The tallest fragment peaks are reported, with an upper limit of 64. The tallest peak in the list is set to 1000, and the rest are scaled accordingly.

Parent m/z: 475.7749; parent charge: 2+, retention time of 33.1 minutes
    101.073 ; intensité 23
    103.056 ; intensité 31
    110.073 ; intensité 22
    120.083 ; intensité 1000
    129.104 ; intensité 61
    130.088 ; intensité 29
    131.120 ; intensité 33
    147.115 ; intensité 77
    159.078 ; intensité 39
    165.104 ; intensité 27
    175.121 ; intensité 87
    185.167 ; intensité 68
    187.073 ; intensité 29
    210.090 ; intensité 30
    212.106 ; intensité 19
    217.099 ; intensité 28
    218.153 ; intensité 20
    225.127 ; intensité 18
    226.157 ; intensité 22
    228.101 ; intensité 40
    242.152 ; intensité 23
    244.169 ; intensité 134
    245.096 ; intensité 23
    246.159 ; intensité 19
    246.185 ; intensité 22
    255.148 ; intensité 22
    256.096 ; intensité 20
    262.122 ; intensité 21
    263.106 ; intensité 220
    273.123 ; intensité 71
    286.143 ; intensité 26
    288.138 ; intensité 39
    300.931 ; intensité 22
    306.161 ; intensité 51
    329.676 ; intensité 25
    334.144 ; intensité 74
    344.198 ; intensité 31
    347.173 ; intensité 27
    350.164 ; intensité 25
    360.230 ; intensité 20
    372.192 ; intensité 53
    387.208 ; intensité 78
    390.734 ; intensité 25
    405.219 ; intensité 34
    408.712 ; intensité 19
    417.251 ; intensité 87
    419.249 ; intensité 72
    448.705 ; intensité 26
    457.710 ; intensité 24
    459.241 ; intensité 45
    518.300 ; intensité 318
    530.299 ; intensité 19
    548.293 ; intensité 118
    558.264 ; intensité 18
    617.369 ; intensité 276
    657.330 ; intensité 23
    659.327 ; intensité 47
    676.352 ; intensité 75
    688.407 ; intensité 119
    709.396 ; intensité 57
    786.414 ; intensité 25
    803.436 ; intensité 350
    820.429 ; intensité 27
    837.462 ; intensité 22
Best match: LQNYTIAK, 0.90
Theoretical neutral mass: 949.5233 Da
Mass error: +12.6 ppm
Intensity explained: 8%
Bonds covered: 4 of 7
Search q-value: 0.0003
Precursor neutral mass: 949.535 Da
Order taken from the database: N3-I6
Marked peaks: 101.073: immonium Q, 129.104: y1-H2O, 130.088: y1-NH3, 147.115: y1, 218.153: y2, 225.127: b2-NH3, 242.152: b2, 709.396: y6, 820.429: y7-NH3, 837.462: y7
Likely co-fragmented peptide: FNAVTGNVK, charge 2, m/z 475.27; its peaks: 246.185: y2, 262.122: b2, 360.230: y3, 417.251: y4, 518.300: y5, 617.369: y6, 688.407: y7

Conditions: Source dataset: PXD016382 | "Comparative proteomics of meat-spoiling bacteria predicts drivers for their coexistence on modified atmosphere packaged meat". Sample details: material: bacterial cells; medium: meat simulation medium; time: exponential growth phase. Digestion enzyme: trypsin. Which instrument and fragmentation? Q Exactive HF-X and HCD.